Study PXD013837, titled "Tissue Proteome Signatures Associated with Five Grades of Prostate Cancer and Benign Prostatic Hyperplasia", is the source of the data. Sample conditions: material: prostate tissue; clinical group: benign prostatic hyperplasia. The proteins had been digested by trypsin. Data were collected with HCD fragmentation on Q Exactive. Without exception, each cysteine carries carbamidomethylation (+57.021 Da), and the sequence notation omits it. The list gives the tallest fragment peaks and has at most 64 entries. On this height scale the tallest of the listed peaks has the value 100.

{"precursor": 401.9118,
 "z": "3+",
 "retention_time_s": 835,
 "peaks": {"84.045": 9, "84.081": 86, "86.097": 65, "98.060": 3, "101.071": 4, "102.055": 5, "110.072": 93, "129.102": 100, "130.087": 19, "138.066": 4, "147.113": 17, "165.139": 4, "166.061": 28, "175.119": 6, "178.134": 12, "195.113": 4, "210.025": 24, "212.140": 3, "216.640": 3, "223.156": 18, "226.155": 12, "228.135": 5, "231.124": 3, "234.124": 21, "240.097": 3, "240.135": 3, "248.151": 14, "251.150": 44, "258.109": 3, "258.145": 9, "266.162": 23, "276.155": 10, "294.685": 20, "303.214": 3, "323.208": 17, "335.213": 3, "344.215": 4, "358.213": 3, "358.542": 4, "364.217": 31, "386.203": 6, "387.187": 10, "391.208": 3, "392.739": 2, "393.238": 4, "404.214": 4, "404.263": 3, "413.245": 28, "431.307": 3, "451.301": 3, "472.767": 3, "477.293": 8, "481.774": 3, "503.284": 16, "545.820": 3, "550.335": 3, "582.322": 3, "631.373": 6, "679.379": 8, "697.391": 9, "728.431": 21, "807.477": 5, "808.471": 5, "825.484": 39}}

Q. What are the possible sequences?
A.
* LHKPPKVQEK, probability 0.99

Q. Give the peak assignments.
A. y1-H2O (129.10) | immonium H (110.07) | immonium K-NH3 (84.08) | immonium L/I (86.10) | b2 (251.15) | y7 (825.48) | y9^3 (364.22) | y7^2 (413.25) | internal-HK (266.16) | y6 (728.43) | y1-NH3 (130.09) | a2 (223.16) | internal-KPP (323.21) | y1 (147.11) | y4 (503.28) | internal-KP (226.16) | y2 (276.16) | y3-NH3 (387.19) | immonium E-H2O (84.05) | y2-H2O (258.15) | y8^2 (477.29) | internal-PPKVQE (679.38) | y3-H2O (386.20) | y5 (631.37) | internal-VQ (228.14) | immonium E (102.06) | y7-H2O (807.48) | internal-PP (195.11) | y3 (404.21) | immonium Q (101.07) | internal-PPKVQ (550.34) | internal-QE (258.11) | y9^2 (545.82) | internal-PKVQE (582.32) | internal-KPPK (451.30) | internal-QE-H2O (240.10)